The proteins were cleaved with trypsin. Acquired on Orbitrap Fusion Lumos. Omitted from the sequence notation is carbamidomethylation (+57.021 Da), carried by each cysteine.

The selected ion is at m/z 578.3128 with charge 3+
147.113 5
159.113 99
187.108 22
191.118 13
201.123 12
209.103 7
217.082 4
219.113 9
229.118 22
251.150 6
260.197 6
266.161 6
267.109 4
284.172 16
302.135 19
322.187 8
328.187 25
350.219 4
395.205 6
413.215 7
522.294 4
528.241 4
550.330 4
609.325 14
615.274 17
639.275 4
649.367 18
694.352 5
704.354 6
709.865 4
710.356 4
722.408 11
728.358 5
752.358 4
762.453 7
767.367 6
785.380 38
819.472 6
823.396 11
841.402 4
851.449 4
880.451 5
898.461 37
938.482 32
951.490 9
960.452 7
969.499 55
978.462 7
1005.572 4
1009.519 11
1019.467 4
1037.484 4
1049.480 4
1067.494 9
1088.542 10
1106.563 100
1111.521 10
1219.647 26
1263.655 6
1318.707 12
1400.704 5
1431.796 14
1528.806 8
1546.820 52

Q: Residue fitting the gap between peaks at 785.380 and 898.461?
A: Gap 113.081: leucine or isoleucine (L/I), residue mass 113.084.

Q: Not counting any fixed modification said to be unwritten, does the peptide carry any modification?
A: None to report.

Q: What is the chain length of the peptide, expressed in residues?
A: Its length is 16 residues.

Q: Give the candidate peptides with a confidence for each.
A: SVDLVIHALGISDEHK - 99%

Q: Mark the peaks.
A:
mz,ion
147.113,y1
284.172,y2
413.215,y3
528.241,y4
615.274,y5
728.358,y6
785.380,y7
898.461,y8
969.499,y9
1106.563,y10
1219.647,y11
1318.707,y12
1431.796,y13
1546.820,y14
187.108,b2
302.135,b3
1005.572,b10
266.161,y2-H2O
395.205,y3-H2O
767.367,y7-H2O
880.451,y8-H2O
951.490,y9-H2O
1088.542,y10-H2O
1528.806,y14-H2O
159.113,a2
201.123,internal IS
209.103,internal HA
229.118,internal DL
251.150,internal IH
267.109,internal EH
322.187,internal IHA
328.187,internal VDL
350.219,internal VIH